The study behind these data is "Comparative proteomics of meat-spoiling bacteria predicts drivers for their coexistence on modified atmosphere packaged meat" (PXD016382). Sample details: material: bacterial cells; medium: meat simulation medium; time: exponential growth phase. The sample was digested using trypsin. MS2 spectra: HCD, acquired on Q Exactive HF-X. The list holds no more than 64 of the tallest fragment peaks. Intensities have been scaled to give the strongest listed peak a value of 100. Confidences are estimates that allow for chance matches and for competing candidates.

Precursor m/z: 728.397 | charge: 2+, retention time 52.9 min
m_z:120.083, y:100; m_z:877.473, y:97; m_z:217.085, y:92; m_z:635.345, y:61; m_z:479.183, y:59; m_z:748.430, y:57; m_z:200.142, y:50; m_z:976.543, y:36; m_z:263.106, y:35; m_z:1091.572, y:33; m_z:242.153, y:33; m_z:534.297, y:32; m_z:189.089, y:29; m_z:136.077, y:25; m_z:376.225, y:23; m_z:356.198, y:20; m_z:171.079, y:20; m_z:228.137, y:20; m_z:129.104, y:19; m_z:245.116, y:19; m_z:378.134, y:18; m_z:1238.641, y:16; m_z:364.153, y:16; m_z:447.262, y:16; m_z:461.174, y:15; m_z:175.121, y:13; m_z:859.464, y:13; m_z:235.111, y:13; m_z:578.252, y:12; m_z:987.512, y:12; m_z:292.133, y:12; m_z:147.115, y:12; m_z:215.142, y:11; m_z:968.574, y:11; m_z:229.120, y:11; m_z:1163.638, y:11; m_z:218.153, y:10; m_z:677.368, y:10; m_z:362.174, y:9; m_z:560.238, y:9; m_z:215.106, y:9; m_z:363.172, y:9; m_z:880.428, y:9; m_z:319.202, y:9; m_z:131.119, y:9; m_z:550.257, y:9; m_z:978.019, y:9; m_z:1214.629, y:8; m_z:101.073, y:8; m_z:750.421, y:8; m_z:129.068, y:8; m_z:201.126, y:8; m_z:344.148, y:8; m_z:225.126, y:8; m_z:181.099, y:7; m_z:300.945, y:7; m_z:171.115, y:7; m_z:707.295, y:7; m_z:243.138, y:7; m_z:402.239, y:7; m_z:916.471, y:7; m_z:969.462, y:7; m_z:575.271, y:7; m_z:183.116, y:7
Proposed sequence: LQNIADIIN[+0.9840]SKPE - fair
Peak labels:
y2	245.116
y5	575.271
y8	916.471
y9	987.512
b2	242.153
b3	356.198
b2-NH3	225.126
b7-H2O	750.421
imm. Q	101.073